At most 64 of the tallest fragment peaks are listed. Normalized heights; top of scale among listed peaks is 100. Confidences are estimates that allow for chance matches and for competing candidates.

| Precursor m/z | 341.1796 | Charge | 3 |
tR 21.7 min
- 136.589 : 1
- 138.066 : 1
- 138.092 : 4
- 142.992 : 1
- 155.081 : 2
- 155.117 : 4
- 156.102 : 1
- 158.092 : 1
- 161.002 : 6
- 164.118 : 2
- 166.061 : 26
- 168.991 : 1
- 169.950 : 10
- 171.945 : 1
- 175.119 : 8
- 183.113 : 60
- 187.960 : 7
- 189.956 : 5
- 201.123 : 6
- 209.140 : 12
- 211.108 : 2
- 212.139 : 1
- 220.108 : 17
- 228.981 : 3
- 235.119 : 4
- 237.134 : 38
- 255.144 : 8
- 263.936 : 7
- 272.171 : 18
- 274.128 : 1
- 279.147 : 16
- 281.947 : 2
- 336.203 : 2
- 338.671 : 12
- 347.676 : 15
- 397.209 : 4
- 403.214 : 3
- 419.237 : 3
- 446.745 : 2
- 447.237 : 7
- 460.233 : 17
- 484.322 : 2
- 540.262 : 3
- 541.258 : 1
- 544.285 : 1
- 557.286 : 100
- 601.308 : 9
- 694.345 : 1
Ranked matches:
#1 EVVHPGMPR, 99%
Mods: none
Calculated mass: 1020.5175 Da
Precursor mass error: -0.5 ppm
Share of listed intensity explained: 61%
Bonds covered: 8 of 8
Precursor neutral mass: 1020.517 Da
Order not fixed by the main ion series: none
Assigned peaks: [(136.59, "y2^2+"), (155.08, "internal PG"), (158.09, "y1-NH3"), (175.12, "y1"), (201.12, "a2"), (209.14, "internal VH-CO"), (211.11, "b2-H2O"), (235.12, "internal HP"), (237.13, "internal VH"), (255.14, "y2-NH3"), (272.17, "y2"), (279.15, "y5^2+"), (336.20, "internal VVH"), (347.68, "y6^2+"), (397.21, "y7^2+"), (403.21, "y3"), (446.75, "y8^2+"), (447.24, "b4-H2O"), (460.23, "y4"), (540.26, "y5-NH3"), (544.29, "b5-H2O"), (557.29, "y5"), (601.31, "b6-H2O"), (694.35, "y6")]

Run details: The sample: organism: Metallosphaera javensis and Candidatus Micrarchaeota ARM-1; material: whole cells; treatment: co-culture with symbiont ARM-1. Proteolytic enzyme: trypsin. The fragmentation method was HCD, and the measurements were made on Orbitrap Exploris 480.